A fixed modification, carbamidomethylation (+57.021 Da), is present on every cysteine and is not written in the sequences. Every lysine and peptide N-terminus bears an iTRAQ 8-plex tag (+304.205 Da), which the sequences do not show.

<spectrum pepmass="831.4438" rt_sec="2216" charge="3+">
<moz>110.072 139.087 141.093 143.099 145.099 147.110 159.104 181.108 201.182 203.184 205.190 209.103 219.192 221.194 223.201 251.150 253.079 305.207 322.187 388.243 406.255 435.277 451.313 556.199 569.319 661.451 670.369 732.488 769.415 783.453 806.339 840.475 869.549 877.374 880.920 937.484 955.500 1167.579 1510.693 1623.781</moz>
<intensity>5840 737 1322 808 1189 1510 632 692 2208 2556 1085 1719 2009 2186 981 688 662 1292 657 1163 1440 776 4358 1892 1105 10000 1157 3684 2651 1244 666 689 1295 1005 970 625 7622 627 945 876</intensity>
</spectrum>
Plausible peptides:
* TYTLGDPN(+0.98)NNDLHAPIK [good]
* TYTLGDPNNN(+0.98)DLHAPIK [speculative]
* TYTLGDPNN(+0.98)NDLHAPIK [speculative]
Positional isomers that this scan does not fully resolve.
Mods: deamidation on N8
Elemental formula: C96[13C]14H174N28[15N]2O35
Calculated mass: 2491.3168 Da
Error: -2.9 ppm
Backbone bonds with an ion: 12 of 16
Labelled peaks under the best match: 661.451: y3; 955.500: b6; 110.072: H immonium; 451.313: y1; 732.488: y4; 769.415: y11(2+); 556.199: PN(+0.98)NND internal; 209.103: HA internal; 406.255: b1; 869.549: y5; 783.453: b4; 670.369: b3; 569.319: b2; 880.920: b13(2+); 1510.693: b11; 1623.781: b12; 435.277: y5(2+); 181.108: HA-CO internal; 840.475: b5; 251.150: LH internal; 322.187: LHA internal; 1167.579: b8; 937.484: b6-H2O

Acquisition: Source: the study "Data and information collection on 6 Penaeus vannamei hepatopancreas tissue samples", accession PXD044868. The origin of the sample is Penaeus vannamei. Sample conditions: material: hepatopancreas; treatment: white spot syndrome virus infection; time: 12 h post infection. The protease here was trypsin. Acquisition instrument: Q Exactive HF.